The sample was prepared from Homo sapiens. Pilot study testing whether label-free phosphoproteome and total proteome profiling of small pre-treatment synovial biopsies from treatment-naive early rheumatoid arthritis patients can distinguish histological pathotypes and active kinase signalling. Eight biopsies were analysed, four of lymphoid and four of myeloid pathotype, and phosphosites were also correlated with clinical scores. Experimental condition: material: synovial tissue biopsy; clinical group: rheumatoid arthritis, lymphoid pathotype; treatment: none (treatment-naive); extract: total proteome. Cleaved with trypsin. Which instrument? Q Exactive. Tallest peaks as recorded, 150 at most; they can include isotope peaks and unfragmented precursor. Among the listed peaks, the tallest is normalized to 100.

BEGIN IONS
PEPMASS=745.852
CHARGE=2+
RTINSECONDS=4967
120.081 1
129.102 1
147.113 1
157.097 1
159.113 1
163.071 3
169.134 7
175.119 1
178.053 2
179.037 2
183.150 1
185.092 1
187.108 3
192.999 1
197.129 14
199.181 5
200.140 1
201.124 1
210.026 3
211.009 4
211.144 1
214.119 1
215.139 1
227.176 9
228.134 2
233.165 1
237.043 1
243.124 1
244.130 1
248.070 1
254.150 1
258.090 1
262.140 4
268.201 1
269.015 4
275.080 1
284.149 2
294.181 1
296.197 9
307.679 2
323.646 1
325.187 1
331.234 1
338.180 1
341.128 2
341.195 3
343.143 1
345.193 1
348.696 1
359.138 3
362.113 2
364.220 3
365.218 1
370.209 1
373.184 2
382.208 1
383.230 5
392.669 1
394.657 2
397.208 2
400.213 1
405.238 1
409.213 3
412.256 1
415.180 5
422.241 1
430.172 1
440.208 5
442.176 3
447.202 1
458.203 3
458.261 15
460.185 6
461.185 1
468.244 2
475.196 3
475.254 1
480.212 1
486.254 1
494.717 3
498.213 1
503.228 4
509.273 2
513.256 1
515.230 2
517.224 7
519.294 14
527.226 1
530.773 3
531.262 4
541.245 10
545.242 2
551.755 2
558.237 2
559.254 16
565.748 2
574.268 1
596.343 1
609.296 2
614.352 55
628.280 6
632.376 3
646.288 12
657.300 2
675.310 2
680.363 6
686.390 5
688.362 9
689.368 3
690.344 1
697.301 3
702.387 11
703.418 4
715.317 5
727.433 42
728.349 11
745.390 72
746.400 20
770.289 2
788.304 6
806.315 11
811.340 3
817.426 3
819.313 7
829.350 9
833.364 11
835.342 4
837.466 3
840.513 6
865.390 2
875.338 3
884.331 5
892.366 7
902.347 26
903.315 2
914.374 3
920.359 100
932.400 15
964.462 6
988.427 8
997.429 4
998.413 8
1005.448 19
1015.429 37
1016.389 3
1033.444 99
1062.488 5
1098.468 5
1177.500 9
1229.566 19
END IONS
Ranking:
1. TPC(+57.02)TVSC(+57.02)NIPVVSG [99%]
PTMs: carbamidomethylation on C3 and carbamidomethylation on C7 | Bonds covered: 9 of 13 | Protein: Fibrinogen beta chain (FGB, P02675) | Position in protein: 225-238 | Organism: Homo sapiens | Neutral mass: 1489.689 Da | Cleavage: one end was not made by the enzyme
Identified fragments: 159.11 -> int(VS-CO), 163.07 -> y2, 169.13 -> int(PV-CO), 183.15 -> int(IP-CO), 187.11 -> int(VS), 197.13 -> int(PV), 200.14 -> int(NI-CO), 201.12 -> int(TV), 211.14 -> int(IP), 228.13 -> int(NI), 244.13 -> y3-H2O, 248.07 -> int(SC(+57.02)), 258.09 -> int(PC(+57.02)), 262.14 -> y3, 275.08 -> int(C(+57.02)N), 296.20 -> int(PVV), 325.19 -> int(NIP), 341.13 -> b3-H2O, 359.14 -> b3, 362.11 -> int(SC(+57.02)N), 383.23 -> int(PVVS), 442.18 -> b4-H2O, 458.26 -> y5, 460.19 -> b4, 461.19 -> int(VSC(+57.02)N), 475.20 -> int(SC(+57.02)NI), 531.26 -> a5, 541.25 -> b5-H2O, 545.24 -> int(PC(+57.02)TVS), 559.25 -> b5, 628.28 -> b6-H2O, 646.29 -> b6, 788.30 -> b7-H2O, 806.32 -> b7, 892.37 -> a8, 902.35 -> b8-H2O, 920.36 -> b8, 1005.45 -> a9, 1015.43 -> b9-H2O, 1033.44 -> b9, 1229.57 -> b11